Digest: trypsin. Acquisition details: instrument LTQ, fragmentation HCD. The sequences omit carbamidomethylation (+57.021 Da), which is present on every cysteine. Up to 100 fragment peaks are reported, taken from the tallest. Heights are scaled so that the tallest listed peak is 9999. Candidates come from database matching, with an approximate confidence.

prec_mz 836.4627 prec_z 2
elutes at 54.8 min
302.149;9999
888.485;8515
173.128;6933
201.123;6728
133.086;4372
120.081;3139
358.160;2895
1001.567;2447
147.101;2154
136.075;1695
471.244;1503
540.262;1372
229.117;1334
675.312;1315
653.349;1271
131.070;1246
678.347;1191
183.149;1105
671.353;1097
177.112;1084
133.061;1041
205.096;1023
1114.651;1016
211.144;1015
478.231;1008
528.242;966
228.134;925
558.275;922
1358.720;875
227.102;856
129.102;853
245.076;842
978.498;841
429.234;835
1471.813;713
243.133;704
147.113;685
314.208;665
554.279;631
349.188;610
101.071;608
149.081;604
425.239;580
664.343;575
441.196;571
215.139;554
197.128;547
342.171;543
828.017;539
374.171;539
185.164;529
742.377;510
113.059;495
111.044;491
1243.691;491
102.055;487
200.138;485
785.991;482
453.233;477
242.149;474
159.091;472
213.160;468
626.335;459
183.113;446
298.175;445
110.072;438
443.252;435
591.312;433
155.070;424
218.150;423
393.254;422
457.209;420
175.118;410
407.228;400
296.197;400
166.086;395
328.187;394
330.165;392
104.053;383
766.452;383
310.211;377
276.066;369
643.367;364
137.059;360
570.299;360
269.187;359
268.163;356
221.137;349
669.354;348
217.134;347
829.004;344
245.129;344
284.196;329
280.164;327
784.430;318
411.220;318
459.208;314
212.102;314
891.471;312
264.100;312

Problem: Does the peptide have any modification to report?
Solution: The answer is no.

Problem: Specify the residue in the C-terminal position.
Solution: The residue is lysine (K).

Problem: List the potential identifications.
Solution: TVLDELLPISIEMAK
Posterior probability: 99%

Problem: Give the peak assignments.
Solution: 147.113 = y1; 218.150 = y2; 349.188 = y3; 478.231 = y4; 591.312 = y5; 678.347 = y6; 888.485 = y8; 1001.567 = y9; 1114.651 = y10; 1243.691 = y11; 1358.720 = y12; 1471.813 = y13; 201.123 = b2; 314.208 = b3; 429.234 = b4; 558.275 = b5; 671.353 = b6; 129.102 = y1-H2O; 200.138 = y2-H2O; 183.113 = b2-H2O; 296.197 = b3-H2O; 411.220 = b4-H2O; 540.262 = b5-H2O; 653.349 = b6-H2O; 173.128 = a2; 643.367 = a6; 280.164 = internal PIS-H2O; 298.175 = internal PIS; 328.187 = internal VLD; 330.165 = internal SIE; 358.160 = internal LDE; 374.171 = internal IEM; 443.252 = internal ISIE; 471.244 = internal LDEL; 102.055 = imm(E); 104.053 = imm(M)

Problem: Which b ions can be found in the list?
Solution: b2, b3, b4, b5 and b6.

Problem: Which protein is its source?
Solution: Trifunctional UDP-glucose 4,6-dehydratase/UDP-4-keto-6-deoxy-D-glucose 3,5-epimerase/UDP-4-keto-L-rhamnose-reductase RHM1 (RHM1, Q9SYM5), residues 570 to 584 (other genes whose proteins hold it: 2).

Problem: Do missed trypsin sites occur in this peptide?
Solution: No, none.